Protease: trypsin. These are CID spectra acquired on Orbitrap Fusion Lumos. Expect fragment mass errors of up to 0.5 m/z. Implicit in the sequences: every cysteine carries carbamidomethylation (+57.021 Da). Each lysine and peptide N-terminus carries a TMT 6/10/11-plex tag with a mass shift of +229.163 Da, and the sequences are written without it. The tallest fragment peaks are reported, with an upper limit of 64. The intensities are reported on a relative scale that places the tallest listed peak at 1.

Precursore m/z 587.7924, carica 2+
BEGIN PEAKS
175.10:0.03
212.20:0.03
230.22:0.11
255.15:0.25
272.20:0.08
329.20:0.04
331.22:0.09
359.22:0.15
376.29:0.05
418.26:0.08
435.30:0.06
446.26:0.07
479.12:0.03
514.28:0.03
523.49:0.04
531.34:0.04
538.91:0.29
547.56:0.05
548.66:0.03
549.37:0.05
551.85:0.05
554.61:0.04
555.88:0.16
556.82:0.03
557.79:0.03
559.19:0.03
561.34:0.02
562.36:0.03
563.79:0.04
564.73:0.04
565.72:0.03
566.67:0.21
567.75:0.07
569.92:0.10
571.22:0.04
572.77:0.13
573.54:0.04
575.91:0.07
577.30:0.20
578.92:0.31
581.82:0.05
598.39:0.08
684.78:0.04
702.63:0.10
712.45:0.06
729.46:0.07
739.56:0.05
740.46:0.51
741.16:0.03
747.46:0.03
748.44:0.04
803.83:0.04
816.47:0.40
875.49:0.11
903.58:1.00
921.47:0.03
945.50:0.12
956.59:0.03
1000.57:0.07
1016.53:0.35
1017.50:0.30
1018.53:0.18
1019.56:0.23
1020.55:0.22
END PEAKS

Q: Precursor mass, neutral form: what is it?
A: Applying (m/z − 1.00728) × 2 yields 1173.570 Da.

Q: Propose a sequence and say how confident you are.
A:
#1 ESMYYPR (confident)

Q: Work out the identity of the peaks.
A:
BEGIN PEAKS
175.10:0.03 y(1)
212.20:0.03 ?
230.22:0.11 ?
255.15:0.25 y(2)-NH3
272.20:0.08 y(2)
329.20:0.04 ?
331.22:0.09 a(1)
359.22:0.15 b(1)
376.29:0.05 ?
418.26:0.08 ?
435.30:0.06 y(3)
446.26:0.07 b(2)
479.12:0.03 ?
514.28:0.03 ?
523.49:0.04 ?
531.34:0.04 ?
538.91:0.29 ?
547.56:0.05 ?
548.66:0.03 ?
549.37:0.05 a(3)
551.85:0.05 ?
554.61:0.04 ?
555.88:0.16 ?
556.82:0.03 ?
557.79:0.03 ?
559.19:0.03 ?
561.34:0.02 ?
562.36:0.03 ?
563.79:0.04 ?
564.73:0.04 ?
565.72:0.03 ?
566.67:0.21 ?
567.75:0.07 ?
569.92:0.10 ?
571.22:0.04 ?
572.77:0.13 ?
573.54:0.04 ?
575.91:0.07 ?
577.30:0.20 b(3)
578.92:0.31 p-H2O 2+
581.82:0.05 ?
598.39:0.08 y(4)
684.78:0.04 ?
702.63:0.10 ?
712.45:0.06 ?
729.46:0.07 y(5)
739.56:0.05 ?
740.46:0.51 b(4)
741.16:0.03 ?
747.46:0.03 ?
748.44:0.04 ?
803.83:0.04 ?
816.47:0.40 y(6)
875.49:0.11 a(5)
903.58:1.00 b(5)
921.47:0.03 ?
945.50:0.12 ?
956.59:0.03 ?
1000.57:0.07 b(6)
1016.53:0.35 ?
1017.50:0.30 ?
1018.53:0.18 ?
1019.56:0.23 ?
1020.55:0.22 ?
END PEAKS